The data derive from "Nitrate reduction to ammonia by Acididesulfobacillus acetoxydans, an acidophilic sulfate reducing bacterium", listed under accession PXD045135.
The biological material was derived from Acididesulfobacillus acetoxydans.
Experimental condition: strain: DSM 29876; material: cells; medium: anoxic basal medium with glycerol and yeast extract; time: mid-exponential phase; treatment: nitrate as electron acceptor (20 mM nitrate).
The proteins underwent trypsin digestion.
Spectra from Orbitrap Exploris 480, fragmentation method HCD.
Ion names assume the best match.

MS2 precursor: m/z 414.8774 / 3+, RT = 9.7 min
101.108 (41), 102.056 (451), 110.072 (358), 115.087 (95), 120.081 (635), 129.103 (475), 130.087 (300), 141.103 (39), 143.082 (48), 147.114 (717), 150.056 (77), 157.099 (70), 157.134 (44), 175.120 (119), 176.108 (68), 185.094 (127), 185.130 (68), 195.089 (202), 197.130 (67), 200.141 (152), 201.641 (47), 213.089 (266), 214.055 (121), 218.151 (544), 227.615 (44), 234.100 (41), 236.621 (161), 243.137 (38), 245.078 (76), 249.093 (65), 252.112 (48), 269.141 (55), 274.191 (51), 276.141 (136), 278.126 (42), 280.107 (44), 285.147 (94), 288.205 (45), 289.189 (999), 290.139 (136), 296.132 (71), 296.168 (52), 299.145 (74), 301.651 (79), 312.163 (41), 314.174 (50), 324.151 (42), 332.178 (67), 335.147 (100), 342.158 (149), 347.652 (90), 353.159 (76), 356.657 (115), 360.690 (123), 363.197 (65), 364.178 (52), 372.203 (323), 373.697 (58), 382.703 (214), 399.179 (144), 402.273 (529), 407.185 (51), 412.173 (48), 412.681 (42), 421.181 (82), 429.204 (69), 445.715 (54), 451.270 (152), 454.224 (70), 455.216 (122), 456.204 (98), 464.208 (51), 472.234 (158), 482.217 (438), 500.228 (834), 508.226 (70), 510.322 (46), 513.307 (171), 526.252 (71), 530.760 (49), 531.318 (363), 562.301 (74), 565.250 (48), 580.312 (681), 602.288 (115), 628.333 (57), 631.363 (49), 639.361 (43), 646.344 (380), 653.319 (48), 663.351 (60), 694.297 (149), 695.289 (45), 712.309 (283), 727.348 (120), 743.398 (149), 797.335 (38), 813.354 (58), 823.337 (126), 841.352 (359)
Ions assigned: 147.114 y(1) | 218.151 y(2) | 289.189 y(3) | 402.273 y(4) | 201.641 y(4)++ | 531.318 y(5) | 646.344 y(6) | 743.398 y(7) | 372.203 y(7)++ | 342.158 b(3) | 399.179 b(4) | 500.228 b(5) | 299.145 b(6)++ | 712.309 b(7) | 356.657 b(7)++ | 841.352 b(8) | 421.181 b(8)++ | 129.103 y(1)-H2O | 130.087 y(1)-NH3 | 200.141 y(2)-H2O | 513.307 y(5)-H2O | 628.333 y(6)-H2O | 363.197 y(7)-H2O++ | 324.151 b(3)-H2O | 482.217 b(5)-H2O | 290.139 b(6)-H2O++ | 694.297 b(7)-H2O | 347.652 b(7)-H2O++ | 823.337 b(8)-H2O | 412.173 b(8)-H2O++ | 472.234 a(5) | 813.354 a(8) | 115.087 internal AA-CO | 143.082 internal AA | 157.134 internal IA-CO | 185.094 internal PD-CO | 185.130 internal IA | 195.089 internal GH | 213.089 internal PD | 243.137 internal EI | 245.078 internal DE | 252.112 internal GHG | 314.174 internal EIA | 353.159 internal GHGT | 429.204 internal DEIA | 455.216 internal PDEI | 526.252 internal PDEIA | 101.108 immonium K | 102.056 immonium E | 110.072 immonium H | 120.081 immonium F
Possible sequences:
  FGHGTPDEIAAK: 0.99
PTMs: none
Calculated monoisotopic mass: 1241.6041 Da
Mass error: +5.1 ppm
Taxon: Acididesulfobacillus acetoxydans
Neutral mass: 1241.610 Da
Order taken from the database: F1-H3